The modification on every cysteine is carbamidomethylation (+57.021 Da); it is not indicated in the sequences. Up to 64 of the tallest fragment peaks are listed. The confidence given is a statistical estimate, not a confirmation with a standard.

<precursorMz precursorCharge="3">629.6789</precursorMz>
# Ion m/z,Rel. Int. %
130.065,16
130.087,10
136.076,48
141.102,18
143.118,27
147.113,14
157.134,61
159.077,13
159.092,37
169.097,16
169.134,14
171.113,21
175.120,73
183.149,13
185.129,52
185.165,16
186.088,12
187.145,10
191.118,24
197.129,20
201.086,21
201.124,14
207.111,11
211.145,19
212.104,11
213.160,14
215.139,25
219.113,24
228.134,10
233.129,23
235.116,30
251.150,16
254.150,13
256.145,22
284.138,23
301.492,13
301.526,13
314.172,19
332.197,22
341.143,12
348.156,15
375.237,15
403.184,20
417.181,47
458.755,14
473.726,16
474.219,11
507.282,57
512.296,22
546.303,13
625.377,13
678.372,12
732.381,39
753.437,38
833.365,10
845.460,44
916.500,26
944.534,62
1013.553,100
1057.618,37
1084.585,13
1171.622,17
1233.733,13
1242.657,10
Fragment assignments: 175.120 (y1 +R), 375.237 (y3 +TV), 512.296 (y4 +H), 625.377 (y5 +L), 753.437 (y7 +GA), 916.500 (y8 +Y), 458.755 (y8^2), 1013.553 (y9 +P), 507.282 (y9^2), 1084.585 (y10 +A), 1171.622 (y11 +S), 1242.657 (y12 +A), 678.372 (y13^2 +L), 185.129 (b2 +AL), 332.197 (b3 +F), 157.134 (a2), 314.172 (internal AEL), 348.156 (internal FAE), 136.076 (immonium Y)
Putative peptide: ALFAELASAPYGALHTVR
Probability correct: 99%
Mods: none | Molecular formula: C87H135N23O24 | Precursor mass error: +5.2 ppm | Explained intensity: 41% | Bonds covered: 13 of 17 | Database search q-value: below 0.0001 | Observed mass: 1886.015 Da | Order taken from the database: A1-L2, A4-E5, G12-A13, T16-V17

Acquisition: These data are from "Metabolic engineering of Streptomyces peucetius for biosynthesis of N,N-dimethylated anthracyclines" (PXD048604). Source organism: Streptomyces peucetius subsp. caesius. The peptides result from digestion with trypsin. Setup: Q Exactive HF, HCD.